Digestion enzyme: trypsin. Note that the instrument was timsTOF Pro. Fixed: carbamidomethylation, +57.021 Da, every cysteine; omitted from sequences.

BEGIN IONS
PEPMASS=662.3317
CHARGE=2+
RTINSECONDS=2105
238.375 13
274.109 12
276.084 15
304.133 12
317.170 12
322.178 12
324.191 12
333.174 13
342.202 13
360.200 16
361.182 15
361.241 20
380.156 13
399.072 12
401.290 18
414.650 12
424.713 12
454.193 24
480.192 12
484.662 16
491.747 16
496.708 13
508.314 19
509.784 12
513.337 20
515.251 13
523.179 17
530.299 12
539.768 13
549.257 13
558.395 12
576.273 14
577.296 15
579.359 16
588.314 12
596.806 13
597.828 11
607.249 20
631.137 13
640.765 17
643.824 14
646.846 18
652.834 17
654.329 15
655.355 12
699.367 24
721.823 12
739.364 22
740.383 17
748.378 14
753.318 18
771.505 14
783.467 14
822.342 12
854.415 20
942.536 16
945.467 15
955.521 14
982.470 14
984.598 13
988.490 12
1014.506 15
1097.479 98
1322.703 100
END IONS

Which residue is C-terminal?
It is lysine (K).

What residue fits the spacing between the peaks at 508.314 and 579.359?
Here the gap is 71.045, a match for alanine (A) with its residue mass of 71.037.

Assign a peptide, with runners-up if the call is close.
LLDQDCAFLTK
Match probability: 0.99
Alternative assignments: none in contention

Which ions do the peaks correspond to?
324.191	b3-H2O
342.202	b3
361.182	y6-H2O^2+
361.241	y3
508.314	y4
549.257	y9^2+
579.359	y5
854.415	y7
982.470	y8
1097.479	y9

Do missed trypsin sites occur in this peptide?
There are none.

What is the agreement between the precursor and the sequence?
Against the calculated m/z of 662.3343, the error is -3.9 ppm.

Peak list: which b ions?
b3.

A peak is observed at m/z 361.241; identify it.
Peak at m/z 361.241, assigned y3: the last 3 residues (LTK), charge 1+.